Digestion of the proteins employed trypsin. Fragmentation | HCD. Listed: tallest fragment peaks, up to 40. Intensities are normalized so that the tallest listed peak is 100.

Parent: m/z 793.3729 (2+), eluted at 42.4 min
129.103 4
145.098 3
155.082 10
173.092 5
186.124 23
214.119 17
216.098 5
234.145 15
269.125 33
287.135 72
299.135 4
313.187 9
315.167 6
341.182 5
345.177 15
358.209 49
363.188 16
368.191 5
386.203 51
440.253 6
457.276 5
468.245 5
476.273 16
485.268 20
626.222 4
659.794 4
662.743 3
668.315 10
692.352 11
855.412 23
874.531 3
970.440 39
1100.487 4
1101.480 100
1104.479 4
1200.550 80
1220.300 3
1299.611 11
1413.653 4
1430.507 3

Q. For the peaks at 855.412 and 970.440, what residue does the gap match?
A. The residue mass of asparagine (N) with deamidation is 115.027, which matches the gap of 115.028.

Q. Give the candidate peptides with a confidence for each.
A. ATNVVMN[Deamidated]YSEIESK
Reliability: 99%

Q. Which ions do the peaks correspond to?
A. y1-H2O at 129.103, a2 at 145.098, b2-H2O at 155.082, b2 at 173.092, internal NV-CO at 186.124, internal NV at 214.119, internal TN at 216.098, y2 at 234.145, b3-H2O at 269.125, b3 at 287.135, internal NVV at 313.187, internal TNV at 315.167, y3-H2O at 345.177, a4 at 358.209, y3 at 363.188, b4-H2O at 368.191, b4 at 386.203, a5 at 457.276, b5-NH3 at 468.245, y4 at 476.273, b5 at 485.268, y6 at 692.352, y7 at 855.412, y8 at 970.440, y9 at 1101.480, y10 at 1200.550, y11 at 1299.611, y12 at 1413.653